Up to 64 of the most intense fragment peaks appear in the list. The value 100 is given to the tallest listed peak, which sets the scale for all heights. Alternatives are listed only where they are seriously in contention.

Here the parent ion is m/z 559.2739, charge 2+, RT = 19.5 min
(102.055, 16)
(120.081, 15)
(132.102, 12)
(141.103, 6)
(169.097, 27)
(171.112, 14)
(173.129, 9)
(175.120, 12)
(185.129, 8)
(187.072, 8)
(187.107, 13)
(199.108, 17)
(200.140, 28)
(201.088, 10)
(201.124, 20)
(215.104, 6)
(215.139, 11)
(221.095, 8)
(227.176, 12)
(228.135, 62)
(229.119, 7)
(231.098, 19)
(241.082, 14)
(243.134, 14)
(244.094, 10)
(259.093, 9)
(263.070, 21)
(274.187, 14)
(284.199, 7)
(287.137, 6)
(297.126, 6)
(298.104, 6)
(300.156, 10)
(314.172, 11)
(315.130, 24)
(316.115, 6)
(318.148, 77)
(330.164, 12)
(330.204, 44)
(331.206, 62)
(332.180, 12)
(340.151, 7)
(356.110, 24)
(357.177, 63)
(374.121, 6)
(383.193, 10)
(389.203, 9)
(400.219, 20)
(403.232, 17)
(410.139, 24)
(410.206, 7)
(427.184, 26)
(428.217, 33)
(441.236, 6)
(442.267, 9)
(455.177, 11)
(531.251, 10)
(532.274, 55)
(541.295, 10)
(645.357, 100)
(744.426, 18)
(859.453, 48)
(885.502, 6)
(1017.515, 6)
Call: EEDVLEEVR (confidence 99%)
Calculated mass: 1116.5299 Da | Mass error: +3.0 ppm | Share of listed intensity explained: 30% | Backbone bonds with an ion: 7 of 8 | Protein: Antitoxin (SAMN02745219_01594, A0A1M6FY58) | Termini: one end was not made by the enzyme
Fragment matches: 645.357 [y5] | 532.274 [y4] | 859.453 [y7] | 356.110 [b3-H2O] | 231.098 [a2] | 744.426 [y6] | 403.232 [y3] | 102.055 [a1] | 274.187 [y2] | 241.082 [b2-H2O] | 175.120 [y1] | 455.177 [b4-H2O] | 259.093 [b2] | 374.121 [b3]

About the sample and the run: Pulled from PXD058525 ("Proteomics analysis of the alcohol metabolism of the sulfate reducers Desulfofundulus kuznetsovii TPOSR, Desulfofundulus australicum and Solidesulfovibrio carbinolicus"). Protease: trypsin. Acquisition: HCD on Orbitrap Exploris 480.